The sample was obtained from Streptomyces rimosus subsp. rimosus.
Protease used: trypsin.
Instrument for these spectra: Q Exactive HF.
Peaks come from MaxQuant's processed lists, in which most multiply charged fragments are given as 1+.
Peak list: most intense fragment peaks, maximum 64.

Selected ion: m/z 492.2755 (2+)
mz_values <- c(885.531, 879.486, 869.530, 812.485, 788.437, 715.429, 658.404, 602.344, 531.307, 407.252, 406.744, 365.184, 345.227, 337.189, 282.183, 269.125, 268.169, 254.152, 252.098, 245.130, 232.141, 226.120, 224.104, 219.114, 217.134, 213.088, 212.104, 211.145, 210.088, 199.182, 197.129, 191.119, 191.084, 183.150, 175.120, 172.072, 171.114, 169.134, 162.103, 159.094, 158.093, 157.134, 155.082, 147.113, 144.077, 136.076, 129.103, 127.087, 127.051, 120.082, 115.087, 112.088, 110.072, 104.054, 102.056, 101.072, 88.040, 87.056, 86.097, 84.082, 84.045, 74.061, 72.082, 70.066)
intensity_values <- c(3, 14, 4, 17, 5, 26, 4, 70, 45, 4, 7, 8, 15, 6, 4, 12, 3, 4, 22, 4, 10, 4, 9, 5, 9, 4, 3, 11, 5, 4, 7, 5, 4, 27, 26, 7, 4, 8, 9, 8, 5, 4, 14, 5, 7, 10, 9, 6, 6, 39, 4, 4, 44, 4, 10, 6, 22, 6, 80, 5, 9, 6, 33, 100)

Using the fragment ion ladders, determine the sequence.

The precursor sits at m/z 492.2755 with charge 2+, so the neutral mass is 982.536 Da.

y series, read from the C-terminus, starting from water plus a proton (19.018):
y1 175.120: +156.102 = R
y2 232.141: +57.021 = G
y3 345.227: +113.086 = L/I
y4 531.307: +186.080 = W
y5 602.344: +71.037 = A
y6 715.429: +113.085 = L/I
y7 812.485: +97.056 = P
Whole peptide (MH+) minus the last y ion: 171.06 = a gap, perhaps G + N

The b ions, taken from the N-terminus, build up from a proton (1.007):
b2 172.072: +171.065 = a gap, perhaps G + N
b3 269.125: +97.053 = P

So far the sequence reads <171.065>PLAWLGR, with masses in place of the unread parts. L = Leu or Ile.

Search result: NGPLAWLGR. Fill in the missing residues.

171.065 Da is NG, whose residues add up to 171.064.
Whole peptide: calculated 982.535 Da, measured 982.536.

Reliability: 99%
Peak labels:
175.12 y1
232.14 y2
345.23 y3
531.31 y4
602.34 y5
715.43 y6
812.49 y7
406.74 y7 2+
172.07 b2
269.13 b3
158.09 y1-NH3
252.10 b3-NH3
365.18 b4-NH3
87.06 a1
144.08 a2
127.09 int(GP-CO)
155.08 int(GP)
171.11 int(LG)
183.15 int(PL-CO)
211.15 int(PL)
268.17 int(GPL)
282.18 int(PLA)
70.07 immonium P
86.10 immonium L/I
112.09 immonium R-NH3
159.09 immonium W